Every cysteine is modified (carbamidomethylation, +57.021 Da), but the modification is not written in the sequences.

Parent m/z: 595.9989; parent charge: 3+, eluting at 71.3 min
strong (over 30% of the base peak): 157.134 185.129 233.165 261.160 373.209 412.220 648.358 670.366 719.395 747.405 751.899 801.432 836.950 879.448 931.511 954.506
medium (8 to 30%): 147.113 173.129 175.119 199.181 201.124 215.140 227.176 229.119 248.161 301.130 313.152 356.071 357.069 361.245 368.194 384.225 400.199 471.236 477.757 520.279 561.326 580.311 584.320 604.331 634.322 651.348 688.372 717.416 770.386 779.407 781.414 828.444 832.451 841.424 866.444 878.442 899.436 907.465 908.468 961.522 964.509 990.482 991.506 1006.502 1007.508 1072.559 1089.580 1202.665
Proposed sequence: IAVYHLQELASAELTK
Confidence: confident
Mods: none
Formula: C81H132N20O25
Calculated mass: 1784.9672 Da
Matched intensity: 49%
Cleavages seen: 14 of 15
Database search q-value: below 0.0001
Source protein: Zinc finger protein 512 (Znf512, A0A9J7GC14)
Organism: Cricetulus griseus
Order not fixed by the main ion series: A12-E13
Fragment annotation: 147.113: y_1+, 157.134: a_2+, 185.129: b_2+, 215.140: int. LT, 248.161: y_2+, 301.130: int. YH, 361.245: y_3+, 400.199: int. VYH, 471.236: int. AVYH, 477.757: b_8++, 561.326: y_5+, 584.320: b_5+, 604.331: b_11-H2O++, 648.358: y_6+, 670.366: y_12++, 719.395: y_7+, 751.899: y_13++, 801.432: y_14++, 828.444: y_15-NH3++, 836.950: y_15++, 954.506: b_8+, 961.522: y_9+, 1072.559: y_10-NH3+, 1089.580: y_10+, 1202.665: y_11+
Probable co-eluting peptide: SPQVPAAQQMLNFPEK (3+, m/z 595.64): 313.152: b_3+, 373.209: y_3+, 412.220: b_4+, 520.279: y_4+, 580.311: b_6+, 634.322: y_5+, 651.348: b_7+, 747.405: y_6+, 779.407: b_8+, 878.442: y_7+, 907.465: b_9+, 1006.502: y_8+

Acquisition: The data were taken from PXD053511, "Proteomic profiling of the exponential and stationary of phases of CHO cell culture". The sample was prepared from Cricetulus griseus. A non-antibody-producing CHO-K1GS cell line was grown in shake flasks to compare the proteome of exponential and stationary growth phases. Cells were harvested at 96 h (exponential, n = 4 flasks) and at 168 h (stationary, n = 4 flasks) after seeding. Conditions of this sample: strain: CHO-K1GS (non-antibody producing); material: cell pellet; medium: CD FortiCHO with 4 mM L-glutamine; treatment: cycloheximide before harvest; dose: 100 µg/ml for 5 min; time: 96 h (exponential phase). The protein sample was treated with trypsin for digestion. Fragmentation was carried out by HCD, with Orbitrap Eclipse as the instrument.